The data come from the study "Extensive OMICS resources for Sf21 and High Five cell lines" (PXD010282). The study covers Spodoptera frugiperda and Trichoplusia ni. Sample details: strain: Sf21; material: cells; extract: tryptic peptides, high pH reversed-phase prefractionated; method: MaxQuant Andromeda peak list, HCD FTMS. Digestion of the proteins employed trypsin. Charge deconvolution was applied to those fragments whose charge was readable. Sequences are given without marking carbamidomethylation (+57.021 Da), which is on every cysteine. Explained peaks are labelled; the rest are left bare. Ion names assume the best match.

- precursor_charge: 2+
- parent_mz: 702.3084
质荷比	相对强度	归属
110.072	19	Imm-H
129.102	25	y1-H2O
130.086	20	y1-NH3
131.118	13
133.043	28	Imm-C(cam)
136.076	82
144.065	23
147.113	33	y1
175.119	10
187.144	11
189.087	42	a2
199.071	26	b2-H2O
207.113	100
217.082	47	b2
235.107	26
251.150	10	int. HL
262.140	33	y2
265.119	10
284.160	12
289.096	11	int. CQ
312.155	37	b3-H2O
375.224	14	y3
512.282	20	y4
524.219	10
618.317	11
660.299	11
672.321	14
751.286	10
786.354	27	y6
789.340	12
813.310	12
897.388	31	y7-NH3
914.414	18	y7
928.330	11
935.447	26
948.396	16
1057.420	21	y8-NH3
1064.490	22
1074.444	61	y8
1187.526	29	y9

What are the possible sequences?
DTLCQNCHLDK, probability 0.99

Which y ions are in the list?
y1, y2, y3, y4, y6, y7, y8 and y9.

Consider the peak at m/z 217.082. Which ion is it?
m/z 217.082 is identified as b2, representing the first 2 residues (DT), charge 1+.